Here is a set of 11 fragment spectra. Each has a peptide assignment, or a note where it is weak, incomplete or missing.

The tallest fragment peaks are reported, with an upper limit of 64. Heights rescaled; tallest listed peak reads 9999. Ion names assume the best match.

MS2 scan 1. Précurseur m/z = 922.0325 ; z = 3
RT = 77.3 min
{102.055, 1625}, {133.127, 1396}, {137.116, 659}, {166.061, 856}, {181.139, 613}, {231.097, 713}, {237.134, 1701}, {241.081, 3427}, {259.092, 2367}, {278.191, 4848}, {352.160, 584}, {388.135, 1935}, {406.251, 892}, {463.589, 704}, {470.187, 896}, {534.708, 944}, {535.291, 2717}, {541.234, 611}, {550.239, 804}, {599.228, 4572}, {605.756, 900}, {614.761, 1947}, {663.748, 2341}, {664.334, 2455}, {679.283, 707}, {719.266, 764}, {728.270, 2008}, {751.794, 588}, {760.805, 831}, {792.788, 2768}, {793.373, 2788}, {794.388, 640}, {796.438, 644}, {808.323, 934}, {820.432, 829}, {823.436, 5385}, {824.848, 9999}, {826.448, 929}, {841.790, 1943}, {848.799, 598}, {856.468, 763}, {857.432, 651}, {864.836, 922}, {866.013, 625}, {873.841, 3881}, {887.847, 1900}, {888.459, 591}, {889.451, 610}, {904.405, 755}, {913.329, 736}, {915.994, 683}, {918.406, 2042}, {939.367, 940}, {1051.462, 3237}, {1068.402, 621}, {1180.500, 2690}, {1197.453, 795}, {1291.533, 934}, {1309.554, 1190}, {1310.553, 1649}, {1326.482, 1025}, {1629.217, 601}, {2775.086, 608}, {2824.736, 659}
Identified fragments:
y2-H2O	259.092
y3-H2O	388.135
b10-NH3 isotope	1310.553
E immonium	102.055
b10-NH3	1309.554
First choice: (carb)-QQQQ(deam)QQKQQEEEEEEEEEEEE
Estimated confidence: 10%
Competing matches: (carb)-QQQ(deam)QQQKQQEEEEEEEEEEEE (5%); (carb)-QQQQQ(deam)QKQQEEEEEEEEEEEE (5%); (carb)-QQQQQQKQQEEEEEEEEEEEE picked at isotope +1 (5%)

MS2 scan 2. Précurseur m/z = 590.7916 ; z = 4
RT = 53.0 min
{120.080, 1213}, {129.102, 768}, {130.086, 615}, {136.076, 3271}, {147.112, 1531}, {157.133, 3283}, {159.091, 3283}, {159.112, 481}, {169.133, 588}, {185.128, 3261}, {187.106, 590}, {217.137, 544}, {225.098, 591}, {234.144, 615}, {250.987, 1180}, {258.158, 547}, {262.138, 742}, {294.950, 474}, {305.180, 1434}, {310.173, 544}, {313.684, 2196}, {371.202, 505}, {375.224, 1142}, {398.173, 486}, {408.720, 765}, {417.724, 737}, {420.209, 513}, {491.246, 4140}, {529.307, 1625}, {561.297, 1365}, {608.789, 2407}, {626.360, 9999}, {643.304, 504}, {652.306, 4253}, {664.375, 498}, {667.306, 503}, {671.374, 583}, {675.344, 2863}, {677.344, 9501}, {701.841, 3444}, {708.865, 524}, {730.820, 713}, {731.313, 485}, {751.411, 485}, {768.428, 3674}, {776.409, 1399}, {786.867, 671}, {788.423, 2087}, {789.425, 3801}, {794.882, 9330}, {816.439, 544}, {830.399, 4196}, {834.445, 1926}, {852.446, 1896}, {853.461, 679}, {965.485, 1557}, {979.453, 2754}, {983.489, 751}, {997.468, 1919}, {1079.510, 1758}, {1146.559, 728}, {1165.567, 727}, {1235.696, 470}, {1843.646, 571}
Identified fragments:
y7	677.344
y15++	794.882
y13++	652.306
y16++	830.399
y5	491.246
y14++	701.841
int. LA-CO	157.133
W immonium	159.091
int. LA	185.128
y12++	608.789
y11	1079.510
y1	147.112
y3	305.180
y8	776.409
y1-H2O	129.102
y1-NH3	130.086
y2	234.144
int. SH	225.098
int. VS	187.106
y4	420.209
y13-H2O++	643.304
int. VS-CO	159.112
First choice: (ac)-SASGSRLAWVSHDSTVSVADASK
Estimated confidence: 99%
Share of listed intensity explained: 49%
Protein match: Actin-related protein 2/3 complex subunit 1A (ARPC1A, Q92747)
Species: Homo sapiens

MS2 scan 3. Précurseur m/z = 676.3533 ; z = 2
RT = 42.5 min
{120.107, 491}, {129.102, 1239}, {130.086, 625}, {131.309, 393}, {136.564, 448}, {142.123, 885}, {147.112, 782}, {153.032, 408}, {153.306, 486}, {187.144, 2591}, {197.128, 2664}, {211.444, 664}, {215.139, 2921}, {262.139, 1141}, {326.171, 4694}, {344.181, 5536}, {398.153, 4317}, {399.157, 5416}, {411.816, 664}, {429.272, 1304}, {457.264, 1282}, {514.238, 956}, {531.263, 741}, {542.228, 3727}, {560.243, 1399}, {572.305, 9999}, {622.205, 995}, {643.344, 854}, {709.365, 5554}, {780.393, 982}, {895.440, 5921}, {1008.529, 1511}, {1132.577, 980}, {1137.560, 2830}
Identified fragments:
y5	572.305
y7	895.440
y6	709.365
b3	344.181
b3-H2O	326.171
b2	215.139
y9	1137.560
b2-H2O	197.128
a2	187.144
y8	1008.529
a4	429.272
b4	457.264
y1-H2O	129.102
y2	262.139
b6	780.393
b5	643.344
y1	147.112
y1-NH3	130.086
First choice: ITEIWHPNVDK
Estimated confidence: 99%
Share of listed intensity explained: 70%
Protein match: Ubiquitin-conjugating enzyme E2 G1 (UBE2G1, P62253)
Species: Homo sapiens

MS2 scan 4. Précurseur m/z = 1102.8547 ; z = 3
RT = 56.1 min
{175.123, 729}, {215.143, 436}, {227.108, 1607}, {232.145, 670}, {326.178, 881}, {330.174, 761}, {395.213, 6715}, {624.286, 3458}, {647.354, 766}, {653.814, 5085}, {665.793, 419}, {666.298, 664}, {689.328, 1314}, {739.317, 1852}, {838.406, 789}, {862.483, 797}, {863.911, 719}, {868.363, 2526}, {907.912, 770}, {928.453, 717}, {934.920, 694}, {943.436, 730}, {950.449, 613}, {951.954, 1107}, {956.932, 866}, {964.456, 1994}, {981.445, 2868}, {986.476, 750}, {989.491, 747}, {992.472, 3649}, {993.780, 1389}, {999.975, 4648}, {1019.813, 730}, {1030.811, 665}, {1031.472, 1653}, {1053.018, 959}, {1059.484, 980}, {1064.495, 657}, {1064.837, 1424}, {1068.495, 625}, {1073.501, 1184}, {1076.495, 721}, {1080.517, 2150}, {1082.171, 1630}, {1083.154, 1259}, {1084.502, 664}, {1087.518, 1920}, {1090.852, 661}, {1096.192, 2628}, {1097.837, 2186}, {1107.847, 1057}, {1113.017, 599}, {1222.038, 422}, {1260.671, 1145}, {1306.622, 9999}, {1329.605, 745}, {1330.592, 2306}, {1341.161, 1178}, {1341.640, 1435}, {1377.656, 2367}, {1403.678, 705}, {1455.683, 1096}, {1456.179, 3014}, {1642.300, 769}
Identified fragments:
b18-NH3++	992.472
y8	981.445
y9	1080.517
y12++	689.328
b17-NH3++	956.932
First choice: IKDGATM(ox)KTFC(cam)GTPEYLAPEVLEDNDYGR
Estimated confidence: 60%

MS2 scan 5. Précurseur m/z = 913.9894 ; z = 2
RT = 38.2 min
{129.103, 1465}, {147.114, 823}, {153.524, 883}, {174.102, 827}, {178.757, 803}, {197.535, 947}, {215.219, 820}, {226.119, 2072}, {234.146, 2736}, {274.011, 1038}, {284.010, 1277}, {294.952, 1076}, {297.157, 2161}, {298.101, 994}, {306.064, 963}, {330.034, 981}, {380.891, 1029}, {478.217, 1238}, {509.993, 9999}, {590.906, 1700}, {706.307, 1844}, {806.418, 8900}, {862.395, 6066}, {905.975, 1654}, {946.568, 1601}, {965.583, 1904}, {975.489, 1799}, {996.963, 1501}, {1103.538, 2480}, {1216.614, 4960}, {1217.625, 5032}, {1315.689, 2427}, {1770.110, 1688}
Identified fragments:
y15++	806.418
y8	862.395
y11 isotope	1217.625
y11	1216.614
y2	234.146
y10	1103.538
y12	1315.689
int. PQA	297.157
int. PQ	226.119
b9	965.583
y6	706.307
y1-H2O	129.103
y4	478.217
y1	147.114
First choice: KSPQAVLQLGVNNEDSK
Estimated confidence: 99%
Share of listed intensity explained: 58%
Protein match: COMM domain-containing protein 10 (COMMD10, Q9Y6G5)
Species: Homo sapiens

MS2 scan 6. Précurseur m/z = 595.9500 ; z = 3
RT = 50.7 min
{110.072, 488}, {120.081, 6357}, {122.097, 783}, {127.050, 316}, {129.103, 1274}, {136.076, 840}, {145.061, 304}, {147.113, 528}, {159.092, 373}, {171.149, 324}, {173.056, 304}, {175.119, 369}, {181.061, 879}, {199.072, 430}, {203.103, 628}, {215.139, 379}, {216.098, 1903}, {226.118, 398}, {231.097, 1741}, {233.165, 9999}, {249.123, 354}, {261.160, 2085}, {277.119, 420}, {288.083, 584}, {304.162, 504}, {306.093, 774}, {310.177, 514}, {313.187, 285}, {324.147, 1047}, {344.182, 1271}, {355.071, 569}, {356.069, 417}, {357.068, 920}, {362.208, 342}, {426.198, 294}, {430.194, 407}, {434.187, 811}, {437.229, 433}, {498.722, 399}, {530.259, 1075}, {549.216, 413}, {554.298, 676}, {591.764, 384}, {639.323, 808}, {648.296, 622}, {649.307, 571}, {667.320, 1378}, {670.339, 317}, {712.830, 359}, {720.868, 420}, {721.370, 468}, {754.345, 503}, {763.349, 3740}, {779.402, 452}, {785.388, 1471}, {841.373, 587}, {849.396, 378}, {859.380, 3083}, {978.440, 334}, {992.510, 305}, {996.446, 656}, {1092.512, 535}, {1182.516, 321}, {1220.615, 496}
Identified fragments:
a2	233.165
F immonium	120.081
y13++	763.349
y8	859.380
b2	261.160
int. TE	231.097
int. ITE	344.182
int. TEIW	530.259
int. WH	324.147
y4	434.187
y3	306.093
int. PNVDK	554.298
y9	996.446
int. TE-CO	203.103
y8-H2O	841.373
y3-H2O	288.083
y13-H2O++	754.345
b10-NH3	1220.615
H immonium	110.072
int. IWH	437.229
y5	549.216
y8++	430.194
y9++	498.722
y10++	591.764
int. IT	215.139
W immonium	159.092
y12++	712.830
b3	362.208
y9-H2O	978.440
y10	1182.516
y2-H2O	173.056
int. PNVD	426.198
First choice: FITEIWHPNVDKN(deam)GD
Estimated confidence: 99%
Share of listed intensity explained: 67%
Protein match: Ubiquitin-conjugating enzyme E2 G1 (UBE2G1, P62253)
Species: Homo sapiens

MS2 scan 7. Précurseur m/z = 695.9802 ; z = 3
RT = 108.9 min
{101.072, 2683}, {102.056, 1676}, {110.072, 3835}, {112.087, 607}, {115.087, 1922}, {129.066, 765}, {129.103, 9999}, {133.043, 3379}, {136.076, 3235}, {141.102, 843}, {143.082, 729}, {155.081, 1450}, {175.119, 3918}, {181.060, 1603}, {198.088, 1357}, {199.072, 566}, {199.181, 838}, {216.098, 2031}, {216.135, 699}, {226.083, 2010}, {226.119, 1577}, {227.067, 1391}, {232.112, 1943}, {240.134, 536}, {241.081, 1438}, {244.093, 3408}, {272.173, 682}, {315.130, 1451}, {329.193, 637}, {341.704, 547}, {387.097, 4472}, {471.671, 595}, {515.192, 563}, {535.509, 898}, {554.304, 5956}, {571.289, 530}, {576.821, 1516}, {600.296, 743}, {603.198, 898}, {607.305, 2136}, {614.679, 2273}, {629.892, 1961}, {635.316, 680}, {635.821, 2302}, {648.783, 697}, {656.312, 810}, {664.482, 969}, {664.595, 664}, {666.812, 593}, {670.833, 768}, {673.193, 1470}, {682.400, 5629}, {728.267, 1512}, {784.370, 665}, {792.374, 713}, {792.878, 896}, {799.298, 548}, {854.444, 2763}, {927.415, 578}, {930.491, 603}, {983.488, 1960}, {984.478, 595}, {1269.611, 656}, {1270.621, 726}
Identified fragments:
y5	554.304
y6	682.400
b3-NH3	387.097
y1	175.119
b2	244.093
C(cam) immonium	133.043
y8	854.444
a1	101.072
a2	216.098
b2-H2O	226.083
y9	983.488
int. AA-CO	115.087
E immonium	102.056
int. PQ	226.119
b6-H2O	728.267
int. NEA	315.130
int. GP	155.081
b2-NH3	227.067
y15++ isotope	792.878
y13++	670.833
int. AA	143.082
y12 isotope	1270.621
y15++	792.374
y2	272.173
y12++	635.316
y12	1269.611
y3	329.193
R-NH3 immonium	112.087
b7-H2O	799.298
y6++	341.704
First choice: QDC(cam)VNEAASQEGDKPQGPR
Estimated confidence: 99%
Share of listed intensity explained: 54%
Protein match: GTPase IMAP family member 8 (GIMAP8, Q8ND71)
Species: Homo sapiens

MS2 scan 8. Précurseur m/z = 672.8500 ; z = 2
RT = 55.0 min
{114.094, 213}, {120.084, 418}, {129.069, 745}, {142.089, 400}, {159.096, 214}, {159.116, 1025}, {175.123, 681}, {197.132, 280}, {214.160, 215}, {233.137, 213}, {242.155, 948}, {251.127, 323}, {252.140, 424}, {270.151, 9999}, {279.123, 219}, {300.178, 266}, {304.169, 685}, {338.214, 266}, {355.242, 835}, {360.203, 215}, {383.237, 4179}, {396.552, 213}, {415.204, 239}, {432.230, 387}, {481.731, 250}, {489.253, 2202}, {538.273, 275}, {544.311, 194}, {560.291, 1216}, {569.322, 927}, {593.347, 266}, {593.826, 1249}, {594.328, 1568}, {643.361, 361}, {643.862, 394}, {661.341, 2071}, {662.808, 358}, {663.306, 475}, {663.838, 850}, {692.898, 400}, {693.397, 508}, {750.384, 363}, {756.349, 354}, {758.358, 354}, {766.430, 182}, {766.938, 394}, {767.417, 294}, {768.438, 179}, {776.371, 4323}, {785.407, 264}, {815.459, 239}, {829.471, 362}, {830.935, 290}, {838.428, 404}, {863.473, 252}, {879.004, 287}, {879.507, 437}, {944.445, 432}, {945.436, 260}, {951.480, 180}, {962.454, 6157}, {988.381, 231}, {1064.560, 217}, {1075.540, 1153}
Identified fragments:
precursor-H2O++	663.838
b6-H2O	767.417
First choice: LRLWDTAGQER
Estimated confidence: 60%

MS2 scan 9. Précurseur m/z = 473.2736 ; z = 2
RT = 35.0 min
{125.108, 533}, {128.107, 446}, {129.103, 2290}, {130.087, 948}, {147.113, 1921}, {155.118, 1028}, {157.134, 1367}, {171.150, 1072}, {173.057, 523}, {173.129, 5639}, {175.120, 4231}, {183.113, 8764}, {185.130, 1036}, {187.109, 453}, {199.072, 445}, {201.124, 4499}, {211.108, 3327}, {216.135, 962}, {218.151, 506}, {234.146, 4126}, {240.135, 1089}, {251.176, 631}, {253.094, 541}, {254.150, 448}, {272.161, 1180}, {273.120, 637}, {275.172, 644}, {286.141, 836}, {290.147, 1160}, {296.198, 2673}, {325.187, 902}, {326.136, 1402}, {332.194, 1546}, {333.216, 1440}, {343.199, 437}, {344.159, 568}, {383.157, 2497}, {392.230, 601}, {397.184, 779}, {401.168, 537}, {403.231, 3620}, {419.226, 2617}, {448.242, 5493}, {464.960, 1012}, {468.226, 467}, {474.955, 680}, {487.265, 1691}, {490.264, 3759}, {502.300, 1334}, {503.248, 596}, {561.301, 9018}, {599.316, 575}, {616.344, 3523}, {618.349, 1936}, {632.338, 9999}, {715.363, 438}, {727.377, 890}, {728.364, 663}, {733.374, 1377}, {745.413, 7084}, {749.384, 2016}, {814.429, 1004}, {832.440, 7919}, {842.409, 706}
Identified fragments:
y8	632.338
y7	561.301
b2-H2O	183.113
a2	173.129
b2	201.124
y6	490.264
b3-H2O	296.198
y5	419.226
y1-H2O	129.103
y1	147.113
y4	332.194
int. LA-CO	157.134
int. SLA	272.161
int. LA	185.130
y1-NH3	130.087
y3	275.172
int. ASGG	273.120
y2	218.151
int. SLA-H2O	254.150
int. SLAA	343.199
First choice: ISLAAASGGAK
Estimated confidence: 99%
Share of listed intensity explained: 45%
Protein match: Cytoplasmic dynein 1 heavy chain 1 (DYNC1H1, Q14204)
Species: Homo sapiens

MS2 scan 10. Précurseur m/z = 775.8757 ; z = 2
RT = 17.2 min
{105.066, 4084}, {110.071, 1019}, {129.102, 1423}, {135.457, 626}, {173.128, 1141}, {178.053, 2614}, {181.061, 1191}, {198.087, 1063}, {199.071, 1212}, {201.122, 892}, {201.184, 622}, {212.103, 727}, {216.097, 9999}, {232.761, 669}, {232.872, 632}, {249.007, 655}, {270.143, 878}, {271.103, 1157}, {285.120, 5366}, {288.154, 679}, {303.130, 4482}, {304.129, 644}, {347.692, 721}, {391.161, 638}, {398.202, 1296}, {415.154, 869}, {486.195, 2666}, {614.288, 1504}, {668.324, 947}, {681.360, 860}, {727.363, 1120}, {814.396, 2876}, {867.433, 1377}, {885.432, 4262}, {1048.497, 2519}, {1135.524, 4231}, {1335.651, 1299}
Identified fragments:
b2	216.097
b3-H2O	285.120
b3	303.130
y9	885.432
y11	1135.524
y8	814.396
y5	486.195
y10	1048.497
y6	614.288
y9-H2O	867.433
y13	1335.651
b4-H2O	398.202
b2-NH3	199.071
y2	271.103
int. SL-CO	173.128
y7	727.363
b2-H2O	198.087
H immonium	110.071
y13++	668.324
int. SL	201.122
int. SLS-H2O	270.143
y4	415.154
int. SLS	288.154
First choice: SQSLSYASLKAGSHD
Estimated confidence: 99%
Share of listed intensity explained: 77%
Protein match: A-kinase anchor protein 4 (AKAP4, Q5JQC9)
Species: Homo sapiens

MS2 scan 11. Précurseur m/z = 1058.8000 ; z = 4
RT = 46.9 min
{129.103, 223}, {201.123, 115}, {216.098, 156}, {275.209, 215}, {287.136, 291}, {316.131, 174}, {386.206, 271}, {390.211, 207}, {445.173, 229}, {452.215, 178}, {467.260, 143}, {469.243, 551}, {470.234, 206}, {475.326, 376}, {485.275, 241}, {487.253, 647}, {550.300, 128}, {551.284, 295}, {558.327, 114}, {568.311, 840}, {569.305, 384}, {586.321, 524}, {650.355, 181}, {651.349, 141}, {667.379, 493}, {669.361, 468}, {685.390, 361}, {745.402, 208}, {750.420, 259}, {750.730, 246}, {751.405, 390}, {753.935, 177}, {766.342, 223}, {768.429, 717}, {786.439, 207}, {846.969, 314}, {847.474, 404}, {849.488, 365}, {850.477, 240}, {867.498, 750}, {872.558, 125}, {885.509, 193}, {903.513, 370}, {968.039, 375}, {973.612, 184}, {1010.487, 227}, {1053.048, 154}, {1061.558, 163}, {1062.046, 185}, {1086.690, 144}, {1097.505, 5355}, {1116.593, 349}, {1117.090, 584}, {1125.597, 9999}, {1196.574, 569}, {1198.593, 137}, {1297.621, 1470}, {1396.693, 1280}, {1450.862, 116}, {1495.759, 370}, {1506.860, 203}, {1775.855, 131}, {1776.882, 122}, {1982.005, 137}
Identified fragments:
y9	1097.505
y11	1297.621
y12	1396.693
b20-H2O++	1117.090
y10	1196.574
b12+++	469.243
y13	1495.759
int. TNA	287.136
int. VTNA	386.206
int. NDSQ	445.173
y3	390.211
b19++	1062.046
b19-H2O++	1053.048
y18	1982.005
First choice: (ac)-EVSSMVLTKMKEIAEAYLGKTVTNAVVTVPAYFNDSQR
Estimated confidence: 90%
Share of listed intensity explained: 33%
Protein match: Heat shock cognate 71 kDa protein (HSPA8, P11142)
Species: Homo sapiens

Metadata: Sample origin: Homo sapiens. Frag. method: HCD.